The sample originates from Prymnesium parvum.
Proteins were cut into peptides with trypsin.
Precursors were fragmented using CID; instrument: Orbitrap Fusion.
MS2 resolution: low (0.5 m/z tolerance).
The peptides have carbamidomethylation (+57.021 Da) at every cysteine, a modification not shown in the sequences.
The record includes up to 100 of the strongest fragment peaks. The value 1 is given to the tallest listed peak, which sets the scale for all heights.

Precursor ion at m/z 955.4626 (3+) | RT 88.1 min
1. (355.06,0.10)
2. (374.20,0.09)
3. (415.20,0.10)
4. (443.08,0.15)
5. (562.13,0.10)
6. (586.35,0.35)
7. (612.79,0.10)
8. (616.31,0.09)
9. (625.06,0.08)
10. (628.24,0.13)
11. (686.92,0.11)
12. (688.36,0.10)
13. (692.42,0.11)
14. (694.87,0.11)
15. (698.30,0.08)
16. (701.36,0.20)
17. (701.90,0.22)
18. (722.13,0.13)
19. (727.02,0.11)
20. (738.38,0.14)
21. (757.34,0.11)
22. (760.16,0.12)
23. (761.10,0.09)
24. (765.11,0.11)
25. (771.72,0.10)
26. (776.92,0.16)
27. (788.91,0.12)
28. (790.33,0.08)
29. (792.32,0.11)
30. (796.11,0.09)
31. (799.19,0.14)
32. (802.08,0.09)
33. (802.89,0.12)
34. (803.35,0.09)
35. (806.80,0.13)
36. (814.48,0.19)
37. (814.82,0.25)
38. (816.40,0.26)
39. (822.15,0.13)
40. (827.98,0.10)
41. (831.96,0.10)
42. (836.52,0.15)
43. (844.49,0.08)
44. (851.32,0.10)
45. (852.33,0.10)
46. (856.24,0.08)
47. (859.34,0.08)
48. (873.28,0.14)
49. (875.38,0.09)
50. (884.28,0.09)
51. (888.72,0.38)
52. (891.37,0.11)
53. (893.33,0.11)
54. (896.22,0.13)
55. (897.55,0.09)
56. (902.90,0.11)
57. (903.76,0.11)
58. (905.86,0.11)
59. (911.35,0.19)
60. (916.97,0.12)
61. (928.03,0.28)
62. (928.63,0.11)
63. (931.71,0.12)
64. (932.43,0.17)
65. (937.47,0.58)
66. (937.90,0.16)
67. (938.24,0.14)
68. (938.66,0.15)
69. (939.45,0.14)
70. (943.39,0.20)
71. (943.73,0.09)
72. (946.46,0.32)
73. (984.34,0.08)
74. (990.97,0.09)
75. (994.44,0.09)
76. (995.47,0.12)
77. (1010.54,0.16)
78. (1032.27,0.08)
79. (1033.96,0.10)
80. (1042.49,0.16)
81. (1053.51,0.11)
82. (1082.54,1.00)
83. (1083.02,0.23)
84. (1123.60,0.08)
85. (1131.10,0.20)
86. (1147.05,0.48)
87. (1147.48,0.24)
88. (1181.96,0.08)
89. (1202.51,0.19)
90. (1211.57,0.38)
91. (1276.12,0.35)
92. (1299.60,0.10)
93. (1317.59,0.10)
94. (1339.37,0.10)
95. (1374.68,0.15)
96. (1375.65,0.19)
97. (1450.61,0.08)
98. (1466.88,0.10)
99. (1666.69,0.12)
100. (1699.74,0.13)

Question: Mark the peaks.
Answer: [(586.35, "y6+"), (701.36, "y7+"), (816.40, "y8+"), (701.90, "y13++"), (802.89, "y15++"), (928.03, "y17++"), (1033.96, "y19++"), (1147.05, "y21++"), (1211.57, "y22++"), (1276.12, "y23++"), (888.72, "y24+++"), (1010.54, "b9+"), (916.97, "b16++"), (1317.59, "b24++"), (1131.10, "b20-H2O++"), (415.20, "a4+"), (1082.54, "y20++ or b19++")]

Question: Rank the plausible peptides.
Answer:
- EALEEEPVLHLSDRDVTDDDAVALGR (confidence 99%)

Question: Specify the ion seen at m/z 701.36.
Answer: m/z 701.36 = y7+; the last 7 residues (DAVALGR), charge 1+.

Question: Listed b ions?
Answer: b9, b16 and b24.

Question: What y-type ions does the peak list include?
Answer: y6, y7, y8, y13, y15, y17, y19, y21, y22, y23 and y24.

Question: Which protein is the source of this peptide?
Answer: Distal membrane arm assembly complex 2-like protein (AB1Y20_011925, A0AB34IN16), residues 41 to 66.